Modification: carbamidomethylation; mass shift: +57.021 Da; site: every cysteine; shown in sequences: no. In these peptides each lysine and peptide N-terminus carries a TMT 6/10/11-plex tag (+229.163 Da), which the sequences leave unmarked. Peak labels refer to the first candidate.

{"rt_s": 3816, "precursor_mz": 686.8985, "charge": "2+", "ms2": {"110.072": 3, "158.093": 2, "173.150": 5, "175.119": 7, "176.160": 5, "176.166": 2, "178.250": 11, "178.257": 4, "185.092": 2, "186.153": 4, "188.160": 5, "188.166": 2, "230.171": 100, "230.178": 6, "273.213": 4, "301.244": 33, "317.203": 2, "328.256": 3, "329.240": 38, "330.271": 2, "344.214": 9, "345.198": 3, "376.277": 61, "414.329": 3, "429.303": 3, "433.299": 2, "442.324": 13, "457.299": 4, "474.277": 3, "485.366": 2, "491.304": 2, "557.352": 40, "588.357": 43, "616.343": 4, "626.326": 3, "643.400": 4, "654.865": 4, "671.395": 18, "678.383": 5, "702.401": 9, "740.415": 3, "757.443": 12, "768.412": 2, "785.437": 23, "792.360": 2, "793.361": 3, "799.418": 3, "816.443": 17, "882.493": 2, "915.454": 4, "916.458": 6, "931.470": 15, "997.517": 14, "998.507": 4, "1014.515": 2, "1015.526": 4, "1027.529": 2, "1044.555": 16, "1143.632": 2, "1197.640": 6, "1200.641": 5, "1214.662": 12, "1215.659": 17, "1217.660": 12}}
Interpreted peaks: 376.277 y1; 491.304 y2; 588.357 y3; 702.401 y4; 816.443 y5; 931.470 y6; 1044.555 y7; 329.240 b1; 442.324 b2; 557.352 b3; 671.395 b4; 785.437 b5; 882.493 b6; 997.517 b7; 474.277 y2-NH3; 799.418 y5-NH3; 1027.529 y7-NH3; 768.412 b5-NH3; 301.244 a1; 414.329 a2; 643.400 a4; 757.443 a5; 678.383 prec-NH3 2+; 230.171 intact tag
Match: VIDNNPDK
Match confidence: confident
PTMs: only the fixed ones; Chemical formula: C54[13C]8H103N13[15N]2O19; Calculated monoisotopic mass: 1371.7764 Da; Explained intensity: 72%; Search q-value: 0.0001; Protein match: MucB/RseB N-terminal domain-containing protein (Dhaf_1090, B8FZS6); Location: 308-315; Residues the ladder does not order: none

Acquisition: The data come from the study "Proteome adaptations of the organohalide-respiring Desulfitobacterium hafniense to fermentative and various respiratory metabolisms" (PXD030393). Organism(s): Desulfitobacterium hafniense DCB-2. Recorded for this sample: strain: DCB-2; material: cells; extract: OFF-Gel peptide fraction; fraction: 01. Cleavage enzyme: trypsin. Measured on Orbitrap Fusion Lumos (HCD).